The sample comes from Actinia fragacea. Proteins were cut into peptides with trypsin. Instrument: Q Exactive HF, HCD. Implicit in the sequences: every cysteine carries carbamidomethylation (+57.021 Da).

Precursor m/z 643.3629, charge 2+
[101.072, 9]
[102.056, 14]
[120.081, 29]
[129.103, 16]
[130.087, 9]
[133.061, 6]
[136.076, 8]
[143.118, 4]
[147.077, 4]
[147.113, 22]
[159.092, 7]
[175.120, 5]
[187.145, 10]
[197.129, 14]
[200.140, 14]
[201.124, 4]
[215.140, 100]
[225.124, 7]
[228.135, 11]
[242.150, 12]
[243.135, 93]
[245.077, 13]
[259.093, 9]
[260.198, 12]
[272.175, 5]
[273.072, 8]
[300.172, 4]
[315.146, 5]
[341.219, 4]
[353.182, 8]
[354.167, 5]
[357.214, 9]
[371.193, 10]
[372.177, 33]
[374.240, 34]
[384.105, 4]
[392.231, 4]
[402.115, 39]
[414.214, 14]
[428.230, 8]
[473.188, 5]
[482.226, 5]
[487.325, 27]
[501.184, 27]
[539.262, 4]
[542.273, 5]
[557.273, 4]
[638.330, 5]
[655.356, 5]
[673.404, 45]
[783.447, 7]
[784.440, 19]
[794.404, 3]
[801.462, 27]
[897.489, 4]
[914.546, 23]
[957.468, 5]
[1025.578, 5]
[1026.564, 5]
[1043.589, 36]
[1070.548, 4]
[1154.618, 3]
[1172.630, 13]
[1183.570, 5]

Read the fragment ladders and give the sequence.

The precursor m/z of 643.3629 at charge 2+ translates to a neutral mass of 1284.711 Da.

y series, read from the C-terminus, beginning at water plus a proton (19.018):
y1 147.113: +128.095 = K
y2 260.198: +113.085 = L/I
y3 374.240: +114.042 = N
y4 487.325: +113.085 = L/I
y5 673.404: +186.079 = W
y6 801.462: +128.058 = Q
y7 914.546: +113.084 = L/I
y8 1043.589: +129.043 = E
y9 1172.630: +129.041 = E
Gap between the last y ion and the whole peptide (MH+): 113.09 = L/I

b ladder as read from the N-terminus, with a proton (1.007) as the base:
b2 243.135: +242.128 = maybe E + L/I, or K + N; order not shown
b3 372.177: +129.042 = E

The matched sequence, LEELQWLNIK, has a theoretical mass of 1284.708 Da. Caveat: nothing in these steps tells L from I.

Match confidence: 99%
Ion assignments:
y1+: 147.113
y2+: 260.198
y3+: 374.240
y4+: 487.325
y5+: 673.404
y6+: 801.462
y7+: 914.546
y8+: 1043.589
y9+: 1172.630
b2+: 243.135
b3+: 372.177
y1-H2O+: 129.103
y1-NH3+: 130.087
y3-NH3+: 357.214
y6-NH3+: 784.440
y8-H2O+: 1025.578
y8-NH3+: 1026.564
y9-H2O+: 1154.618
b2-H2O+: 225.124
b3-H2O+: 354.167
a2+: 215.140
internal-LN-CO: 200.140
internal-LN: 228.135
internal-LQ: 242.150
internal-EE: 259.093
internal-WL-CO: 272.175
internal-WL: 300.172
internal-QW: 315.146
internal-LNI: 341.219
internal-ELQ-H2O: 353.182
internal-ELQ: 371.193
internal-WLN: 414.214
internal-LQW: 428.230
internal-QWLN: 542.273
internal-ELQW: 557.273
immonium Q: 101.072
immonium E: 102.056
immonium W: 159.092